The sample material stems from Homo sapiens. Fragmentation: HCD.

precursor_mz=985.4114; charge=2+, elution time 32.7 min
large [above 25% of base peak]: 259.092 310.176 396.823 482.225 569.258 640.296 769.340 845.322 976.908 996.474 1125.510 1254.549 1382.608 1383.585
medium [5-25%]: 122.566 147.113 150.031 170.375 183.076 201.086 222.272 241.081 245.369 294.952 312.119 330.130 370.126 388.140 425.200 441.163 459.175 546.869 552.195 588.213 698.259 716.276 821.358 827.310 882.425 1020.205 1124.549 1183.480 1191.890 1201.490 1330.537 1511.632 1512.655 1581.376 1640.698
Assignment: EAEEEQEENLEASGDYK, probability 99%
Modifications: none
Calculated monoisotopic mass: 1968.8072 Da
Error: +0.5 ppm
Share of listed intensity explained: 80%
Bonds covered: 15 of 16
From protein: X-ray repair cross-complementing protein 6 (XRCC6, P12956)
Protein positions: 15-31
Peak annotations:
147.11 → y1
310.18 → y2
425.20 → y3
482.23 → y4
569.26 → y5
640.30 → y6
769.34 → y7
882.43 → y8
996.47 → y9
1125.51 → y10
1254.55 → y11
1382.61 → y12
1511.63 → y13
1640.70 → y14
201.09 → b2
330.13 → b3
459.18 → b4
588.21 → b5
716.28 → b6
845.32 → b7
1201.49 → b10
1330.54 → b11
183.08 → b2-18
312.12 → b3-18
441.16 → b4-18
698.26 → b6-18
827.31 → b7-18
1183.48 → b10-18
976.91 → p-17^2
241.08 → int(EE-18)
259.09 → int(EE)